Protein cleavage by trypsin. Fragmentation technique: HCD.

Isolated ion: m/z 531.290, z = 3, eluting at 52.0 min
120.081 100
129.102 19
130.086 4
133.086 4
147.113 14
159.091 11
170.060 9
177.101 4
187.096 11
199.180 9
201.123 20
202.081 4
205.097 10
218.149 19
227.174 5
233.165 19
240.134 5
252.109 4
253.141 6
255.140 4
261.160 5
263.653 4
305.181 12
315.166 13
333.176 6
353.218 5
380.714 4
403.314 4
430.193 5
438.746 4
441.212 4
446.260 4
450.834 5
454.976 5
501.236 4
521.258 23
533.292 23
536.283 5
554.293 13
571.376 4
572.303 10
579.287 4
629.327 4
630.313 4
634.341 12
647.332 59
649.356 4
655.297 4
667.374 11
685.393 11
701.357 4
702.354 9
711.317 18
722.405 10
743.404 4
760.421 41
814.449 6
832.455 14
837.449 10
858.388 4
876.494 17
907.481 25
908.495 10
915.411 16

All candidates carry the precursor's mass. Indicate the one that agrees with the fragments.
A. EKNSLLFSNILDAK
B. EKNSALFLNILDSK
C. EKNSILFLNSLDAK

Option C: EKNSILFLNSLDAK. Tally of matched b and y ions: 10 for A, 1 for B and 12 for C.

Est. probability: 90%
Marked peaks:
F immonium: 120.081
y6: 647.332
y7: 760.421
y8: 907.481
y5: 533.292
y2-NH3: 201.123
y2: 218.149
LF-CO internal: 233.165
y1-H2O: 129.102
y1: 147.113
b7: 832.455
b5-H2O: 554.293
y3-H2O: 315.166
b6: 685.393
b6-H2O: 667.374
b5: 572.303
IL-CO internal: 199.180
y3: 333.176
b7-H2O: 814.449
b2-H2O: 240.134
NSLD internal: 430.193
IL internal: 227.174
LF internal: 261.160
y6-NH3: 630.313
NS internal: 202.081
y1-NH3: 130.086
y7²⁺: 380.714
y4: 446.260
b4-H2O: 441.212
y6-H2O: 629.327